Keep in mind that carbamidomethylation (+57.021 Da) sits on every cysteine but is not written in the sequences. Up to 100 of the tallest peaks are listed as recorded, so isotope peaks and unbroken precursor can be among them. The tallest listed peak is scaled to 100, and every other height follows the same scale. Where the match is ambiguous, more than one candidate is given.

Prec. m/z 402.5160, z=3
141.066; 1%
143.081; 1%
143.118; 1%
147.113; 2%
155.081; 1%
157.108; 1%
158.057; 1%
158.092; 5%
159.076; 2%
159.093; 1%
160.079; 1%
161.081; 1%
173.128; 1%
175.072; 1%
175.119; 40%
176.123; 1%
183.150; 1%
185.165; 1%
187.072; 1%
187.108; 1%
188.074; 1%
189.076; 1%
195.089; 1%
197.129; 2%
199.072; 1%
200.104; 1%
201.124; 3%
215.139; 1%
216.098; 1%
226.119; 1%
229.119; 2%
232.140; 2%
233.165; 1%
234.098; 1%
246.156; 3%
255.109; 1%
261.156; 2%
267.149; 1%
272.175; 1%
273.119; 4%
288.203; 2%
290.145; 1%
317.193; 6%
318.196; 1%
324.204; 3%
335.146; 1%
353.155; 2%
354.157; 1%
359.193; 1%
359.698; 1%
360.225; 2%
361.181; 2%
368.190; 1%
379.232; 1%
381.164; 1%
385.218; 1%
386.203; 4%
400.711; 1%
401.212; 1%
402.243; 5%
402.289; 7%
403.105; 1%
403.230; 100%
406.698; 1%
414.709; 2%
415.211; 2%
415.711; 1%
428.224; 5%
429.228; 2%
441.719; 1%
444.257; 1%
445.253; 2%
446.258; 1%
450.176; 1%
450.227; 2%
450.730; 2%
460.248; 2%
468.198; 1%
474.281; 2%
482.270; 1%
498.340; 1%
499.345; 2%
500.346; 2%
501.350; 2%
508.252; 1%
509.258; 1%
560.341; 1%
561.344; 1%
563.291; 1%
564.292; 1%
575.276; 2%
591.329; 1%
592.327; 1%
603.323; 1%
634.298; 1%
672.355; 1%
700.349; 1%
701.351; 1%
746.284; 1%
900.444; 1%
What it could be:
#1 HGWSYDVEGR	99%
Modifications: none | Error: +0.0 ppm | Bond coverage: 8 of 9 | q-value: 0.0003 | Protein's organism: Rattus norvegicus | Stretches of unproven order: H1-G2
Peak labels: 157.108 y1-18, 158.092 y1-17, 159.093 imm(W), 175.119 y1, 176.123 y1 isotope, 195.089 b2, 232.140 y2, 361.181 y3, 381.164 b3, 460.248 y4, 468.198 b4, 575.276 y5, 746.284 b6
Likely interfering peptide: TNHPLHQAFLQAAR (4+, m/z 401.72): 216.098 b2, 246.156 y2, 317.193 y3, 353.155 b3, 445.253 y4, 563.291 b5, 700.349 b6

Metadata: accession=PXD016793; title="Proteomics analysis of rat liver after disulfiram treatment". Organism of origin: Rattus norvegicus. Sample details: strain: Sprague-Dawley; material: liver; treatment: disulfiram; dose: 100 mg/kg body weight; medium: standard diet; time: 12 weeks. The digestion used trypsin. Tandem mass spectra were obtained on Q Exactive by means of HCD fragmentation.